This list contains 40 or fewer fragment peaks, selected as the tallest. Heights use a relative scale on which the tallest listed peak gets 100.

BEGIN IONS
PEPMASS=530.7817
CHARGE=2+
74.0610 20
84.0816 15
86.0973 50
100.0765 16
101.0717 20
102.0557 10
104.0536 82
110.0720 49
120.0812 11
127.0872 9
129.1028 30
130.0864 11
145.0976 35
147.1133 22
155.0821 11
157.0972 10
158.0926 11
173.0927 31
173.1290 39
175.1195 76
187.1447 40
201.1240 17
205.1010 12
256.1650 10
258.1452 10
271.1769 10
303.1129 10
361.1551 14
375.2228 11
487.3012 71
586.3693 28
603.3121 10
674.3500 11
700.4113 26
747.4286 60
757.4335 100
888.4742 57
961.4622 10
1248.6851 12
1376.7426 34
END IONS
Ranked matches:
1) ATMGNVIAQR, probability 99%
PTMs: none
Calculated mass: 1059.5495 Da
Precursor error: -0.6 ppm
Matched intensity: 58%
Bonds covered: 6 of 9
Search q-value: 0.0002
Organism: Streptomyces rimosus
Peaks accounted for:
74.0610	immonium T
86.0973	immonium L/I
101.0717	immonium Q
104.0536	immonium M
145.0976	a(2)+
155.0821	b(2)-H2O+
158.0926	y(1)-NH3+
173.0927	b(2)+
175.1195	y(1)+
303.1129	int. MGN
361.1551	b(4)+
487.3012	y(4)+
586.3693	y(5)+
700.4113	y(6)+
757.4335	y(7)+
888.4742	y(8)+

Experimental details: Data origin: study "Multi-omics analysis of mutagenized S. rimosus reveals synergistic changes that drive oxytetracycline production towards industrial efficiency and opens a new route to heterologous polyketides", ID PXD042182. Organism of origin: Streptomyces rimosus subsp. rimosus. The sample: material: cells. The sample was digested using trypsin. MS/MS acquired on Q Exactive HF. Where isotope peaks gave a fragment's charge, it was converted to its singly charged m/z.